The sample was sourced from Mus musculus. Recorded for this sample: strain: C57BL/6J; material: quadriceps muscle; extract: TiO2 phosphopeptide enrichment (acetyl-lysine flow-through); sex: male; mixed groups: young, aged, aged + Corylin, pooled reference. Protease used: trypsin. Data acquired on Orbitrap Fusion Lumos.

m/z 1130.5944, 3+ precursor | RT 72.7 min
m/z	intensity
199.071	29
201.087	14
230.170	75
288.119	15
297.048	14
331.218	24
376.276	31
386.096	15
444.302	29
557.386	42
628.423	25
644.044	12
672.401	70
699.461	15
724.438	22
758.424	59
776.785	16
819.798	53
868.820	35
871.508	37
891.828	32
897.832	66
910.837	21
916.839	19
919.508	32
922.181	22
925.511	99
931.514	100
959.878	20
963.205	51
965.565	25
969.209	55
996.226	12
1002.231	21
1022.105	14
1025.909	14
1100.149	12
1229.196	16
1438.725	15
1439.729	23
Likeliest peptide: (tmt)-TLLAAGDK(tmt)DGDGK(tmt)IGVEEFSTLVAES(ph)
Probability correct: 0.40
Not ruled out: (tmt)-TLLAAGDK(tmt)DGDGK(tmt)IGVEEFS(ph)TLVAES - 0.35; (tmt)-TLLAAGDK(tmt)DGDGK(tmt)IGVEEFST(ph)LVAES - 0.20
Same sequence; the site is what is uncertain.
From protein: Parvalbumin alpha (Pvalb, P32848)
Species: Mus musculus
Peak assignments (top candidate): 386.096 = y3, 331.218 = b1, 444.302 = b2, 557.386 = b3, 628.423 = b4, 699.461 = b5, 871.508 = b7, 672.401 = b9++, 758.424 = b11++, 965.565 = b13++, 1022.105 = b14++, 1100.149 = b16++, 1229.196 = b18++, 297.048 = y2-H2O, 288.119 = y3-H3PO4, 230.170 = whole tag